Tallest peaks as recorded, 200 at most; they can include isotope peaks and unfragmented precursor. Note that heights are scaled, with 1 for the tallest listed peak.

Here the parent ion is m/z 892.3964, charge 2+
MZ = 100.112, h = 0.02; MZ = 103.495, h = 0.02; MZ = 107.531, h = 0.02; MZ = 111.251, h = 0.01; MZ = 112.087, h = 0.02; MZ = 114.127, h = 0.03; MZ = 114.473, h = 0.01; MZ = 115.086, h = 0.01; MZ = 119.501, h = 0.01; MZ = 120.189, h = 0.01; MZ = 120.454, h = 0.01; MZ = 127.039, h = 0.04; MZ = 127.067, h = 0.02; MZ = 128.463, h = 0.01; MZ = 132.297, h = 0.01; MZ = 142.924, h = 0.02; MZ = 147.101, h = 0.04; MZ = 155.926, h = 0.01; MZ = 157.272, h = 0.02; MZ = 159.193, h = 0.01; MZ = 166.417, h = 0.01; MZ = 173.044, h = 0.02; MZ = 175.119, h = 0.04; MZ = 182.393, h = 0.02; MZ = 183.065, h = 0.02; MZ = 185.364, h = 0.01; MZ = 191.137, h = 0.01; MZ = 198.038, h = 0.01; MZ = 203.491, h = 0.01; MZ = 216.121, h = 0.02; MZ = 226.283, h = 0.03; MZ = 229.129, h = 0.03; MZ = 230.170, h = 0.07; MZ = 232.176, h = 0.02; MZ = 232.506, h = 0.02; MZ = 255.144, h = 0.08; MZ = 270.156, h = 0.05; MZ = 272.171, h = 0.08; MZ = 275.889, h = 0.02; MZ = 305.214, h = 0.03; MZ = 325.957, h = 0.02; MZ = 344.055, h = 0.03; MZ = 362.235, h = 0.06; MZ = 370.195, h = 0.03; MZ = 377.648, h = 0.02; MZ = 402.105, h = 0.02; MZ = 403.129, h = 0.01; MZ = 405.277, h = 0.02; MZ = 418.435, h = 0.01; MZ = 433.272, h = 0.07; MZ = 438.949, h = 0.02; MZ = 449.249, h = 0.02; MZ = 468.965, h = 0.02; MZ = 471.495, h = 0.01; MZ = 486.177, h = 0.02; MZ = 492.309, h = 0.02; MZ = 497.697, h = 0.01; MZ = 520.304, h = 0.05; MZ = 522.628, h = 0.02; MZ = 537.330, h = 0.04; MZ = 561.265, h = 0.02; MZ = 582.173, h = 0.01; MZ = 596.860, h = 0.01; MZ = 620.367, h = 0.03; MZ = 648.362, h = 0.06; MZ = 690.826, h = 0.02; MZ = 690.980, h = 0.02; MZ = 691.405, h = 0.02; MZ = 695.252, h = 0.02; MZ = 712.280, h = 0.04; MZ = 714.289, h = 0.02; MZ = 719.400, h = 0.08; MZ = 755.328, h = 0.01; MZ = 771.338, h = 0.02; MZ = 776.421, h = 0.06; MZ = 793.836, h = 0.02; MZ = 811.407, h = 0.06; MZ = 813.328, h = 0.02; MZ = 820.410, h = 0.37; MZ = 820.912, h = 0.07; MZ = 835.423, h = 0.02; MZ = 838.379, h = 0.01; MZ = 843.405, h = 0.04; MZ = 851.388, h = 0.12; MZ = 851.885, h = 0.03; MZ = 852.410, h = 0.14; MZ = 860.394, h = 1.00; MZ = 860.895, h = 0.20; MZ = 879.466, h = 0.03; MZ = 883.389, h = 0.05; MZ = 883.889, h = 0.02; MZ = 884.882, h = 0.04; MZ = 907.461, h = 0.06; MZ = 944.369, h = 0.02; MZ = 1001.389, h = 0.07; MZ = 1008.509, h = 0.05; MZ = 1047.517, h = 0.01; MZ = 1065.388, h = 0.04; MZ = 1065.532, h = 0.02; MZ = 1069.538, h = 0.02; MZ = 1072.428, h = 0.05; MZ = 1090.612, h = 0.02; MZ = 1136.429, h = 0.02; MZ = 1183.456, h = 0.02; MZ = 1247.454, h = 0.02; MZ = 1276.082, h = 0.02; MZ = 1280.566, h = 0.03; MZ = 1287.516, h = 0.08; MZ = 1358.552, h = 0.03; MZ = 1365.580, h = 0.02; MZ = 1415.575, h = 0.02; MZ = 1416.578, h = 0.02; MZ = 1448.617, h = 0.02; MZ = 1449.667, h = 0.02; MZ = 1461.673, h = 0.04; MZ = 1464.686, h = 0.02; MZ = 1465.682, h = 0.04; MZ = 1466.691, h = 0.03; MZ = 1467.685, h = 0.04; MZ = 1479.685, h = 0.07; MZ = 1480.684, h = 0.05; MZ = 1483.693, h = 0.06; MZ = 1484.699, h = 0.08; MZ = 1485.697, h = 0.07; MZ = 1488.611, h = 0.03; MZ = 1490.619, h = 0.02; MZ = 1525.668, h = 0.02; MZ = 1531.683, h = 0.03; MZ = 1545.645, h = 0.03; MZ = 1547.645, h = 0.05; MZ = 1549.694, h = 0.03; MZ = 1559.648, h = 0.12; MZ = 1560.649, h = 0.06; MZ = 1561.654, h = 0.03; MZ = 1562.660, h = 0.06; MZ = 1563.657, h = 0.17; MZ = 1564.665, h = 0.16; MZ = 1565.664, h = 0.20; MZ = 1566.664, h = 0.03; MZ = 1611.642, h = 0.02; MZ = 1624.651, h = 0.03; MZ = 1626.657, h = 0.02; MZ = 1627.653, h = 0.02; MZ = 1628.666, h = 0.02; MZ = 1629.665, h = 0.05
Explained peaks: 175.119 [y1 +R]; 272.171 [y2 +P]; 1065.388 [y9]; 1136.429 [y10 +A]; 362.235 [b1 +(tmtpro)-G]; 433.272 [b2 +A]; 520.304 [b3 +S]; 648.362 [b4 +Q]; 719.400 [b5 +A]; 776.421 [b6 +G]; 907.461 [b7 +M]; 1008.509 [b8 +T]; 1065.532 [b9 +G]; 1365.580 [b11 +Y(ph)G]; 255.144 [y2-NH3]; 712.280 [y6-CH4SO]; 813.328 [y7-CH4SO]; 944.369 [y8-CH4SO]; 1001.389 [y9-CH4SO]; 1072.428 [y10-CH4SO]; 1247.454 [y11-NH3]; 1287.516 [y12-CH4SO]; 1358.552 [y13-CH4SO]; 1047.517 [b9-H2O]; 1448.617 [b12-CH4SO]; 405.277 [a2]; 492.309 [a3]; 620.367 [a4]; 691.405 [a5]; 879.466 [a7]; 843.405 [precursor-H3PO4²⁺]; 860.394 [precursor-CH4SO²⁺]; 883.389 [precursor-H2O²⁺]; 112.087 [imm(R-NH3)]; 305.214 [whole tag]; 860.895 [precursor-CH4SO²⁺ M+1]; 883.889 [precursor-H2O²⁺ M+1]
Suggested sequence: (tmtpro)-GASQAGMTGY(ph)GM(ox)PR (0.99)
Theoretical neutral mass: 1782.7755 Da
Bond coverage: 12 of 13
Precursor neutral mass: 1782.778 Da
Order taken from the database: Y10-G11

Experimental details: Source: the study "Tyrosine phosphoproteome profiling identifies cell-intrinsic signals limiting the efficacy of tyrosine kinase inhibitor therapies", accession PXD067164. The analysed material came from Homo sapiens. Tyrosine phosphoproteome profiling of tyrosine kinase-driven non-small cell lung cancer cell lines that are tolerant or sensitive to genotype-matched kinase inhibitors (MET, ALK, EGFR), comparing basal and inhibitor-treated phosphotyrosine signaling. Each run is one TMTpro multiplex combining several cell lines and treatment conditions for one driver kinase. Conditions of this sample: material: cultured cancer cells; medium: RPMI-1640 with 10% FBS; extract: phosphotyrosine peptide immunoprecipitation then Fe-NTA enrichment. Proteins were subjected to digestion with trypsin. Fragmentation by HCD; spectra measured on Orbitrap Exploris 480.